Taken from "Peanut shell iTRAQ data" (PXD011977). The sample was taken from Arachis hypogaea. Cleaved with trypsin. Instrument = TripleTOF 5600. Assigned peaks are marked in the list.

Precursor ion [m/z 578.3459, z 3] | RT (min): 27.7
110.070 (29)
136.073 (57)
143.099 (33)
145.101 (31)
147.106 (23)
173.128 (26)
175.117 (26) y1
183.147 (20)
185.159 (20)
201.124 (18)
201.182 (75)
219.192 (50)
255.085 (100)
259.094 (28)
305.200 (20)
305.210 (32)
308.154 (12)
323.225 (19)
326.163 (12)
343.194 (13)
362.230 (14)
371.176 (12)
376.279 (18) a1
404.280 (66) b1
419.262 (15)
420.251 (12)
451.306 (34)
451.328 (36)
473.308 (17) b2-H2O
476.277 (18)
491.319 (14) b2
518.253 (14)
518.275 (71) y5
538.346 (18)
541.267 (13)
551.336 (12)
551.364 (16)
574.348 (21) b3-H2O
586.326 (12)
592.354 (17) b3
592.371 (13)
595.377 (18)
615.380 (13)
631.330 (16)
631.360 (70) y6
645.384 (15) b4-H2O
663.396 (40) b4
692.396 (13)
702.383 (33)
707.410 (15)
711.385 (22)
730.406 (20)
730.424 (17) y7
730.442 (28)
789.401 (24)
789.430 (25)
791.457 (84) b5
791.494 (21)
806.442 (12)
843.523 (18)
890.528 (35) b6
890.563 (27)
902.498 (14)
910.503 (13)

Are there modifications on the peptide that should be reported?
Yes. Modification(s): an iTRAQ 8-plex tag on the N-terminus.

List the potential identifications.
1. [+304.2054]-VSTAQVLVIGATNR (very high, 99%)

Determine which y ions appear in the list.
y1, y5, y6 and y7.